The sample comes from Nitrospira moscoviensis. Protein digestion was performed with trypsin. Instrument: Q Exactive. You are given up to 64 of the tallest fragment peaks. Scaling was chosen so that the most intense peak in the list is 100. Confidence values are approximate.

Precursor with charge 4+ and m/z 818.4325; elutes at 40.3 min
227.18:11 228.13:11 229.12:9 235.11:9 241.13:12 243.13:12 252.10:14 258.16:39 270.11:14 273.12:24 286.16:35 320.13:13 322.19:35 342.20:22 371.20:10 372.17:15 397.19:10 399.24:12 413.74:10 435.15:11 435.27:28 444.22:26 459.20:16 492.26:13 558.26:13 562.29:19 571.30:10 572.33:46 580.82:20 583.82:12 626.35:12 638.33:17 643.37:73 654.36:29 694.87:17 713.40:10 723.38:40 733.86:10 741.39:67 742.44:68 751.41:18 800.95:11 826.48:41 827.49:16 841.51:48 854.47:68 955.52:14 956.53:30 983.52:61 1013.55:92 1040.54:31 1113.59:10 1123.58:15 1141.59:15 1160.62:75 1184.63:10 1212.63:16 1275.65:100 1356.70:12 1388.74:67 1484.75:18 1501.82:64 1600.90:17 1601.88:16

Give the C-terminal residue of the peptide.
Arginine, written R.

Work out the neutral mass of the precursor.
M = (m/z − 1.00728) × 4 = 3269.701 Da.

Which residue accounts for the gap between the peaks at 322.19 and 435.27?
The match is leucine or isoleucine (L/I): gap 113.08, residue mass 113.08.

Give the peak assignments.
227.18 is LL internal; 229.12 is LD internal; 243.13 is IE internal; 258.16 is WV-CO internal; 273.12 is SGQ internal; 286.16 is WV internal; 320.13 is DFG internal; 322.19 is y2; 342.20 is LLD internal; 371.20 is b7++; 372.17 is GQW internal; 399.24 is WVL internal; 435.15 is DFGD internal; 435.27 is y3; 444.22 is b4; 459.20 is SGQW internal; 492.26 is b9++; 562.29 is b11-H2O++; 571.30 is b11++; 572.33 is y4; 580.82 is y10++; 638.33 is y11++; 643.37 is y5; 654.36 is b6; 694.87 is y12++; 713.40 is a7; 723.38 is b7-H2O; 733.86 is b15-H2O++; 741.39 is b7; 742.44 is y6; 751.41 is y13++; 800.95 is y14++; 826.48 is a8; 841.51 is y7; 854.47 is b8; 955.52 is a9; 956.53 is y8; 983.52 is b9; 1013.55 is y9; 1040.54 is b10; 1113.59 is a11; 1123.58 is b11-H2O; 1141.59 is b11; 1160.62 is y10; 1184.63 is a12; 1212.63 is b12; 1275.65 is y11; 1388.74 is y12; 1484.75 is b15; 1501.82 is y13; 1600.90 is y14

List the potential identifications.
TGERPLSIEGTASGQWVLLDFGDVVAHIFR
Probability correct: 0.99

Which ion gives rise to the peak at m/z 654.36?
m/z 654.36 represents b6, namely the first 6 residues (TGERPL), charge 1+.

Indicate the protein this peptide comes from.
Ribosomal silencing factor RsfS (rsfS, A0A0K2G977), residues 55 to 84.

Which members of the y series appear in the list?
y2, y3, y4, y5, y6, y7, y8, y9, y10, y11, y12, y13 and y14.